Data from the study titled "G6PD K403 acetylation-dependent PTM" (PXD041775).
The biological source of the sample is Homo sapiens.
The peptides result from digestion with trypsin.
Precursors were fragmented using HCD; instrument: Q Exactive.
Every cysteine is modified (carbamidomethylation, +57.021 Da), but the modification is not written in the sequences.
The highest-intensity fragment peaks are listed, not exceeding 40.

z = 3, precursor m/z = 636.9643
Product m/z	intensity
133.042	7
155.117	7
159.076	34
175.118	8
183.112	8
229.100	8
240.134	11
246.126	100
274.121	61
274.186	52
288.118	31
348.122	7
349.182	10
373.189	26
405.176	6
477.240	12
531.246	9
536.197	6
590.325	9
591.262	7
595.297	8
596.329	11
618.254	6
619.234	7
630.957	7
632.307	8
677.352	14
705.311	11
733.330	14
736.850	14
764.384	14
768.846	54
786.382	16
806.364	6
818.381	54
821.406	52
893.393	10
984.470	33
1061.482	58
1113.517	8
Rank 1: CLVAM(+15.99)EKPASTNSDDVR
Estimated confidence: secure
Modified residues: oxidation on M5 | Theoretical neutral mass: 1907.8717 Da | Error: -0.3 ppm | Bonds covered: 11 of 16 | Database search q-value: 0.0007 | Source protein: Glucose-6-phosphate 1-dehydrogenase (G6PD, P11413) | Cleavage: one end was not made by the enzyme | Order not fixed by the main ion series: C1-L2, P8-A9, N12-D15
Assigned peaks:
* 133.042 = a1
* 159.076 = internal AS
* 175.118 = y1
* 246.126 = a2
* 274.121 = b2
* 274.186 = y2
* 348.122 = internal AM(+15.99)E
* 373.189 = b3
* 405.176 = internal M(+15.99)EK
* 531.246 = y10++
* 591.262 = b5
* 595.297 = y11++
* 630.957 = p-H2O+++
* 705.311 = y6
* 733.330 = y13++
* 736.850 = y14-CH4SO++
* 768.846 = y14++
* 786.382 = y15-CH4SO++
* 806.364 = y7
* 818.381 = y15++
* 893.393 = y8
* 1061.482 = y10